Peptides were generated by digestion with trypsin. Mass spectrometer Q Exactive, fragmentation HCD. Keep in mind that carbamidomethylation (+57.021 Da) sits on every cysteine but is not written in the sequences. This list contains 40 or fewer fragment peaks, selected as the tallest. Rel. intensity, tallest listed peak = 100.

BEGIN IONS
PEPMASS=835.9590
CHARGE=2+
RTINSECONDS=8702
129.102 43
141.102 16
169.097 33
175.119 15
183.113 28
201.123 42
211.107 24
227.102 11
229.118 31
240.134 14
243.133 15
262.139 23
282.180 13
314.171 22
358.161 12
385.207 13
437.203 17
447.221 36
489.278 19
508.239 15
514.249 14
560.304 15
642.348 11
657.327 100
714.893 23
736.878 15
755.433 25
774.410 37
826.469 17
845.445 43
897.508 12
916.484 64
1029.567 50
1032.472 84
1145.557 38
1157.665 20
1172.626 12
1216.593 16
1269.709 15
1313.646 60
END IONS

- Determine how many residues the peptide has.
  Residue count: 16.

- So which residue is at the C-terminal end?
  R = arginine.

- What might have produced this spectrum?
  LEAAEKLAAGLDNVTR, probability 0.99

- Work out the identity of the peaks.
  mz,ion
175.119,y1
243.133,b2
314.171,b3
385.207,b4
489.278,y4
514.249,b5
642.348,b6
714.893,y14 2+
755.433,b7
774.410,y7
826.469,b8
845.445,y8
897.508,b9
916.484,y9
1029.567,y10
1157.665,y11

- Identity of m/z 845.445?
  The m/z 845.445 peak is y8, meaning the last 8 residues (AGLDNVTR), charge 1+.